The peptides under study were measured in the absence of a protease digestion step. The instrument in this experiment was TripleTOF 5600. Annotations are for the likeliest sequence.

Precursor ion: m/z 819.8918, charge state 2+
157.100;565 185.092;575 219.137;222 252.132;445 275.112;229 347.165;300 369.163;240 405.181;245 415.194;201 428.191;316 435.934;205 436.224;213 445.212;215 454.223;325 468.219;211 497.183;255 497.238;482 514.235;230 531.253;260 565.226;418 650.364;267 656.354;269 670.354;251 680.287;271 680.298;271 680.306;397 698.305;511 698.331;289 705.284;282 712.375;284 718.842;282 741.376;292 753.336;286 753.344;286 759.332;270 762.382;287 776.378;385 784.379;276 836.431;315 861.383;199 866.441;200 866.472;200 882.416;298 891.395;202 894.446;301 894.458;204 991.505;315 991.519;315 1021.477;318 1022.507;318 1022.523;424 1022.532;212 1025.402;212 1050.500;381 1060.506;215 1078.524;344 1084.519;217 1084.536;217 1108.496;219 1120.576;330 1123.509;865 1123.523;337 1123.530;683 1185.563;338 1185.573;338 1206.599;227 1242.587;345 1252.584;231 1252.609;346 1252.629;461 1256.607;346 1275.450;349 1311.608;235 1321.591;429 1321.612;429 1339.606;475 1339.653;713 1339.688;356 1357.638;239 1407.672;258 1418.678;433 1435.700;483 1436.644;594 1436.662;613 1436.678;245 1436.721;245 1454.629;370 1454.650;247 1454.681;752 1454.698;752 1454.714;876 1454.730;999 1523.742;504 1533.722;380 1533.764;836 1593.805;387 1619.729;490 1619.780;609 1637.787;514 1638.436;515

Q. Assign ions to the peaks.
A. y6 = 698.305; y8 +AL = 882.416; y10 +CV = 1084.519; y11 +T = 1185.563; y12 +A = 1256.607; y13 +T = 1357.638; y14 +P = 1454.698; y15++ +P = 776.378; b2 +SP = 185.092; b5 +PTA = 454.223; b11 = 1078.524; b12 +Q = 1206.599; b14 +TE = 1436.678; b14++ = 718.842; b15 +S = 1523.742; y6-H2O = 680.298; y13-H2O = 1339.653; y15-H2O = 1533.722; b5-H2O = 436.224; b11-H2O = 1060.506; b14-H2O = 1418.678; b15-H2O++ = 753.344; a2 = 157.100

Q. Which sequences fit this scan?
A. SPPTATCVALHQTESP
ID confidence: firm, 99%
Also possible: none

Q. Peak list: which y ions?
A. y6, y8, y10, y11, y12, y13, y14 and y15.

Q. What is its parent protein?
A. Semaphorin-4D (SEMA4D, Q92854), residues 523 to 538.

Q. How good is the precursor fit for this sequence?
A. m/z (calc) = 819.8932; error = -1.8 ppm.

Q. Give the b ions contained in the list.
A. b2, b5, b11, b12, b14 and b15.